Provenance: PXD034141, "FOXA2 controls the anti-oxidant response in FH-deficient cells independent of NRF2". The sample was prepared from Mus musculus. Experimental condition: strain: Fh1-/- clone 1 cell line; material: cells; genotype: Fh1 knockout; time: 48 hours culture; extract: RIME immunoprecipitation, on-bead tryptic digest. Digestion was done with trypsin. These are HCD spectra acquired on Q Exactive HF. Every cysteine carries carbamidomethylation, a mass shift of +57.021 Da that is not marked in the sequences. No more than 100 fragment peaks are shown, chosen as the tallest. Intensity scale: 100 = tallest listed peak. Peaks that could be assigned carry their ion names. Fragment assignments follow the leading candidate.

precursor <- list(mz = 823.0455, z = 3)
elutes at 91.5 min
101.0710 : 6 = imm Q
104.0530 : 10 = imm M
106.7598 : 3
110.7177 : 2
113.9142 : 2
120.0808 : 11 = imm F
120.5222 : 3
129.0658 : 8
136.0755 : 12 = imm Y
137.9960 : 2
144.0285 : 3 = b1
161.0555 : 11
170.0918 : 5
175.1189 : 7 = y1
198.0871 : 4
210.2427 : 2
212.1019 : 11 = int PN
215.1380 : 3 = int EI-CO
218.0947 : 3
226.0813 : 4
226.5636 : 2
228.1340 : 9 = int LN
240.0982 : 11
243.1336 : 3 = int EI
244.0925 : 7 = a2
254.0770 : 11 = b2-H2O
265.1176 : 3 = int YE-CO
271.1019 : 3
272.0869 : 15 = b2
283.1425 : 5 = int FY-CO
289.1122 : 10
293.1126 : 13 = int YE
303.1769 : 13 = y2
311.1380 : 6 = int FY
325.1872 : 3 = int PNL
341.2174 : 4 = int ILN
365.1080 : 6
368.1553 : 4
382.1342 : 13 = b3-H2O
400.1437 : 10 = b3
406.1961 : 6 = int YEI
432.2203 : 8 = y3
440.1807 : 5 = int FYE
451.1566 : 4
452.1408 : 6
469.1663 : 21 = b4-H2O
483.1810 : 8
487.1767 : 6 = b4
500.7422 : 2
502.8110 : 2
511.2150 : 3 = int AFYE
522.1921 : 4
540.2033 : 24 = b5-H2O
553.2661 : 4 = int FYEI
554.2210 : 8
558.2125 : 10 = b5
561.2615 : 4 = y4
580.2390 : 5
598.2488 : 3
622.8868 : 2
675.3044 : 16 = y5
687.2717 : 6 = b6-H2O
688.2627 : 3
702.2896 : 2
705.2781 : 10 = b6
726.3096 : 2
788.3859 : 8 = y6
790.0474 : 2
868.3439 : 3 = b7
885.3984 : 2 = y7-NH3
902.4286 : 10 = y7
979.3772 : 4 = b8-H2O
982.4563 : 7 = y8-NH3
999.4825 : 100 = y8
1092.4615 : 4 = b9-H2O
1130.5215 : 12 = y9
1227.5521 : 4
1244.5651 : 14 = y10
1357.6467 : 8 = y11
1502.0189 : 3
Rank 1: (fo)-DQQSAFYEILNMPNLNEEQR
Probability: 85%
Alternative assignments: n/a
Modified residues: formylation on the N-terminus | Mass error: +1.0 ppm | Matched intensity: 76% | Bonds covered: 18 of 19 | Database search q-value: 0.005 | Source protein: Immunoglobulin G-binding protein A (spa, P38507) | Location: 103-122 | Species: Staphylococcus aureus | Measured neutral mass: 2466.115 Da | Residues whose order the peaks leave open: E8-I9